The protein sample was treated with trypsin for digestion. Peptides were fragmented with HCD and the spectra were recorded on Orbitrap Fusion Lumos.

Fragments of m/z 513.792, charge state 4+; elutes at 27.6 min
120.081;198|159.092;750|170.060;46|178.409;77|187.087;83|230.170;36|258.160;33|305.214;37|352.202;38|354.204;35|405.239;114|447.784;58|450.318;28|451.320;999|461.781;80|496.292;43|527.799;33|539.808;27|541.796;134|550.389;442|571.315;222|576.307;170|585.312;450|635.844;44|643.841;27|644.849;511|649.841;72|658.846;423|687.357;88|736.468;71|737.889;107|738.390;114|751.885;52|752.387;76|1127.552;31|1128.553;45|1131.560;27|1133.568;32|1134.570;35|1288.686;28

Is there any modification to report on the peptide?
Affirmative: a TMTpro tag on the N-terminus, carbamidomethylation on C6 and a TMTpro tag on K11.

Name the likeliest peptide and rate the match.
1. [TMTpro]-NRPHIC[Carbamidomethyl]SFWVK[TMTpro] [0.99]

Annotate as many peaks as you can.
| m/z | ion |
|---|---|
| 451.320 | y_1 |
| 159.092 | imm(W) |
| 585.312 | b_7²⁺ |
| 550.389 | y_2 |
| 658.846 | b_8²⁺ |
| 120.081 | imm(F) |
| 576.307 | b_7-H2O²⁺ |
| 541.796 | b_6²⁺ |
| 405.239 | b_4²⁺ |
| 461.781 | b_5²⁺ |
| 752.387 | b_9²⁺ 13C |
| 649.841 | b_8-H2O²⁺ |
| 736.468 | y_3 |
| 751.885 | b_9²⁺ |
| 305.214 | cleaved tag |

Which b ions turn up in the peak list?
b4, b5, b6, b7, b8 and b9.